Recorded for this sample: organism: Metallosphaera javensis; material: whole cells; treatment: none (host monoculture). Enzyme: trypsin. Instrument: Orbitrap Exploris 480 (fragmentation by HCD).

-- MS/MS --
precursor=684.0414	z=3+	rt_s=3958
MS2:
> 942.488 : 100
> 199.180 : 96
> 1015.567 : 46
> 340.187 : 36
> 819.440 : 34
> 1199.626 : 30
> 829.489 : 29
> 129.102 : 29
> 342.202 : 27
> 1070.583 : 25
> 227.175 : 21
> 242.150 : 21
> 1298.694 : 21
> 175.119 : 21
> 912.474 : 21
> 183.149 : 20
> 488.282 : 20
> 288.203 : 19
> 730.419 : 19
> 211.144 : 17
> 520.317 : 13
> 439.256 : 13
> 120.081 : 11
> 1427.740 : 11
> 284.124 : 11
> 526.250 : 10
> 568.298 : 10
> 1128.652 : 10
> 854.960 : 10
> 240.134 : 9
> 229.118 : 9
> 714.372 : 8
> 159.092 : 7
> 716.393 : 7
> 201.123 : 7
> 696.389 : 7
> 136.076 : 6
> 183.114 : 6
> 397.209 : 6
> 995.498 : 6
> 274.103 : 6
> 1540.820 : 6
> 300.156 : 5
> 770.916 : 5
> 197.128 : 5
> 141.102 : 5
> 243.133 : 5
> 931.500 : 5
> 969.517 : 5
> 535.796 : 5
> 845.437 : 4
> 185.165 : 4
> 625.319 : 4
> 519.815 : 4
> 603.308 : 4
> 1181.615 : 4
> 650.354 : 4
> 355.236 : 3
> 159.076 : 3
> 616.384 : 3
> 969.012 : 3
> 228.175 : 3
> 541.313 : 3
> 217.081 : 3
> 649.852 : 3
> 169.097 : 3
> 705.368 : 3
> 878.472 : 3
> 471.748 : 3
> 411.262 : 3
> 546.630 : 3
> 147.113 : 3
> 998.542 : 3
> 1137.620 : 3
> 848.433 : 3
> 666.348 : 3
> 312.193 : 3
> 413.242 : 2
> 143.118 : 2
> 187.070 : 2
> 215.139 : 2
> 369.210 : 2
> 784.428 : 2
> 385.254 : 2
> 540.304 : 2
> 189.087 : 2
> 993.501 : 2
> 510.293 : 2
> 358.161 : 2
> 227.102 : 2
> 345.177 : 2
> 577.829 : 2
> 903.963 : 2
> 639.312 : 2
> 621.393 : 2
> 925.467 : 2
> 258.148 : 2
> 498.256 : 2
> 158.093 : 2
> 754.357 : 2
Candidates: {"LIDAPLEVEKPELDAEIR": "99%"}
Termini: one end was not made by the enzyme
Order not shown by the fragments: A15-E16
What each peak is:
| m/z | ion |
|---|---|
| 942.488 | y8 |
| 199.180 | a2 |
| 340.187 | int PLE |
| 819.440 | y14^2+ |
| 1199.626 | y10 |
| 342.202 | b3 |
| 1070.583 | y9 |
| 227.175 | b2 |
| 1298.694 | y11 |
| 175.119 | y1 |
| 912.474 | y16^2+ |
| 183.149 | int PL-CO |
| 488.282 | y4 |
| 288.203 | y2 |
| 211.144 | int PL |
| 439.256 | int PLEV |
| 1427.740 | y12 |
| 284.124 | int DAP |
| 526.250 | int PELDA |
| 568.298 | int PLEVE |
| 854.960 | y15^2+ |
| 229.118 | int ID |
| 714.372 | y12^2+ |
| 716.393 | y6 |
| 201.123 | int ID-CO |
| 696.389 | int PLEVEK |
| 397.209 | int IDAP |
| 1540.820 | y13 |
| 300.156 | int IDA |
| 770.916 | y13^2+ |
| 141.102 | int AP-CO |
| 243.133 | int LE |
| 969.517 | y17^2+ isotope |
| 535.796 | y9^2+ |
| 845.437 | y7 |
| 603.308 | y5 |
| 1181.615 | y10-H2O |
| 650.354 | y11^2+ isotope |
| 159.076 | int DA-CO |
| 969.012 | y17^2+ |
| 649.852 | y11^2+ |
| 169.097 | int AP |
| 705.368 | y12-H2O^2+ |
| 471.748 | y8^2+ |
| 413.242 | b4 |
| 187.070 | int DA |
| 215.139 | int LE-CO |
| 510.293 | b5 |
| 358.161 | int EVE |
| 227.102 | int PE |
| 903.963 | y16-NH3^2+ |
| 925.467 | y8-NH3 |
| 158.093 | y1-NH3 |